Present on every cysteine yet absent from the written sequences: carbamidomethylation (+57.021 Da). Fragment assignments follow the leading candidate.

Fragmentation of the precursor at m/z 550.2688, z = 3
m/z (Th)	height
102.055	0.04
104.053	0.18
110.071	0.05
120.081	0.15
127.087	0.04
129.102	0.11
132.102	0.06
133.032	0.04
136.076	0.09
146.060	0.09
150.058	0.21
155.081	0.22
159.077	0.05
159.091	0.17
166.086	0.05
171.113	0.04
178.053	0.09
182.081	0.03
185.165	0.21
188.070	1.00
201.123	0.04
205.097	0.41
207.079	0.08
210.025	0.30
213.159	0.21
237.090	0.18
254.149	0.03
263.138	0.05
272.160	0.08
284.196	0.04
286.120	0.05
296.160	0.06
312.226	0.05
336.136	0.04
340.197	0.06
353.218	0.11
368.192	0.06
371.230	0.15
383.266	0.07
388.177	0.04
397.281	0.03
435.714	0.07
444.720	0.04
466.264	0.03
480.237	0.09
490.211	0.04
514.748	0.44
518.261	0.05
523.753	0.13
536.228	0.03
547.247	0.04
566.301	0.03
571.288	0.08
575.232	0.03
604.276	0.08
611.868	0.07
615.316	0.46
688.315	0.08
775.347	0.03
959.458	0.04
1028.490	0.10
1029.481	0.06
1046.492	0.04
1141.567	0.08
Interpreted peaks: 205.097 is y_1 +W, 336.136 is y_2 +M, 490.211 is y_4 +PG, 575.232 is b_5, 688.315 is b_6 +I, 775.347 is b_7 +S, 388.177 is b_7++, 444.720 is b_8++ +I, 959.458 is b_9 +A, 480.237 is b_9++, 1046.492 is b_10 +S, 523.753 is b_10++, 435.714 is b_8-H2O++, 1028.490 is b_10-H2O, 1029.481 is b_10-NH3, 514.748 is b_10-H2O++, 1141.567 is b_11-H2O, 571.288 is b_11-H2O++, 254.149 is int SIA-H2O, 272.160 is int SIA, 286.120 is int PGM, 104.053 is Imm-M, 110.071 is Imm-H, 159.091 is Imm-W
Candidate sequences:
  DGHQHISIASLPGMW - 0.99
Theoretical neutral mass: 1647.7828 Da; Mass error: +1.1 ppm; Cleavages seen: 9 of 14; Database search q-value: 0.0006; Protein: Kynurenine--oxoglutarate transaminase 1 (KYAT1, Q16773); Protein's organism: Homo sapiens; Neutral mass: 1647.785 Da; Residues whose order the peaks leave open: D1-H5, P12-G13

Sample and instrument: Biological source: Homo sapiens. The sample: material: prefrontal cortex, sarkosyl-insoluble filament extract; clinical group: FTLD-TDP type C; extract: sarkosyl-insoluble, chymotrypsin digest; fraction: 2. Protease for the digest: chymotrypsin. The peptide ions were fragmented by HCD; the mass spectrometer was Q Exactive Plus.